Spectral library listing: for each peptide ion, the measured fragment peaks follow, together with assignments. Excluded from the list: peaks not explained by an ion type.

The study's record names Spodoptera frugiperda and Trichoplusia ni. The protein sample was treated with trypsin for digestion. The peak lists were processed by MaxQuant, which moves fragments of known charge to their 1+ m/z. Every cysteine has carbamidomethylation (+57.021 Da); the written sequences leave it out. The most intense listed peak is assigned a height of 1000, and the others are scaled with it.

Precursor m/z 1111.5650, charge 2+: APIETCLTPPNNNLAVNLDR
<peaks>
133.043 = 21 (imm. C(cam))
141.102 = 49 (a2)
169.097 = 88 (b2)
175.119 = 87 (y1)
183.149 = 101 (internal PI-CO)
211.144 = 96 (internal PI)
228.135 = 29 (internal NL)
262.085 = 31 (internal TC)
264.171 = 24 (b3-H2O)
282.181 = 48 (b3)
340.186 = 117 (internal PIE)
357.160 = 21 (internal TCL-H2O)
373.116 = 29 (internal ETC-H2O)
375.170 = 34 (internal TCL)
391.128 = 23 (internal ETC)
411.224 = 85 (b4)
441.236 = 64 (internal PIET)
494.261 = 35 (b5-H2O)
512.273 = 43 (b5)
517.273 = 56 (y4)
601.264 = 22 (internal PIETC)
616.344 = 30 (y5)
672.304 = 36 (b6)
687.380 = 50 (y6)
714.349 = 21 (internal PIETCL)
757.394 = 29 (a7)
785.386 = 31 (b7)
868.423 = 38 (b8-H2O)
914.508 = 20 (y8)
1142.587 = 26 (y10)
1239.646 = 87 (y11)
1319.676 = 142 (y12-NH3)
1336.697 = 1000 (y12)
1437.743 = 172 (y13)
1550.827 = 48 (y14)
1710.862 = 53 (y15)
1811.907 = 40 (y16)
</peaks>
Estimated confidence: very strong, 99%

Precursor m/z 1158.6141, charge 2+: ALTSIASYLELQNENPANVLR
<peaks>
136.076 = 121 (imm. Y)
157.133 = 195 (a2)
175.119 = 464 (y1)
185.129 = 344 (b2)
201.123 = 86 (internal SI)
215.139 = 78 (internal LT)
254.150 = 124 (internal SIA-H2O)
268.166 = 117 (b3-H2O)
272.160 = 73 (internal SIA)
286.176 = 170 (b3)
288.203 = 353 (y2)
355.198 = 535 (b4-H2O)
373.208 = 208 (b4)
382.208 = 83 (internal PANV)
387.271 = 178 (y3)
468.282 = 269 (b5-H2O)
501.316 = 164 (y4)
539.321 = 107 (b6-H2O)
626.355 = 84 (b7-H2O)
652.379 = 100 (y6-NH3)
669.405 = 1000 (y6)
766.419 = 87 (y7-NH3)
783.447 = 544 (y7)
789.416 = 127 (b8-H2O)
912.487 = 254 (y8)
1009.506 = 90 (y9-NH3)
1026.533 = 742 (y9)
1136.574 = 235 (y10-H2O)
1154.592 = 652 (y10)
1267.676 = 744 (y11)
1378.709 = 136 (y12-H2O)
1396.718 = 867 (y12)
1492.779 = 87 (y13-NH3)
1509.804 = 825 (y13)
1672.862 = 370 (y14)
1759.899 = 676 (y15)
1830.937 = 554 (y16)
</peaks>
Estimated confidence: very strong, 99%

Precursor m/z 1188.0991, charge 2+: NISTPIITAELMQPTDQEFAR
<peaks>
120.081 = 46 (imm. F)
175.119 = 173 (y1)
183.149 = 216 (internal PI-CO)
200.139 = 761 (a2)
211.144 = 305 (internal PI)
215.138 = 37 (internal IT)
228.134 = 601 (b2)
246.157 = 45 (y2)
268.129 = 56 (internal STP-H2O)
286.139 = 32 (internal STP)
297.156 = 241 (b3-H2O)
312.192 = 62 (internal TPI)
315.166 = 36 (b3)
324.228 = 175 (internal PII)
393.223 = 107 (y3)
398.203 = 149 (b4-H2O)
399.226 = 64 (internal ISTP)
415.218 = 86 (internal ITAE)
425.277 = 99 (internal TPII)
496.313 = 44 (internal PIITA)
608.343 = 37 (b6-H2O)
625.356 = 158 (internal PIITAE)
633.298 = 33 (y5-NH3)
650.326 = 469 (y5)
765.349 = 42 (y6)
946.428 = 74 (y8-NH3)
963.452 = 1000 (y8)
1074.485 = 274 (y9-NH3)
1091.513 = 214 (y9)
1222.552 = 427 (y10)
1335.638 = 318 (y11)
1446.666 = 65 (y12-H2O)
1464.678 = 281 (y12)
1535.714 = 281 (y13)
1636.762 = 570 (y14)
1749.850 = 243 (y15)
1959.989 = 348 (y17)
</peaks>
Estimated confidence: very strong, 99%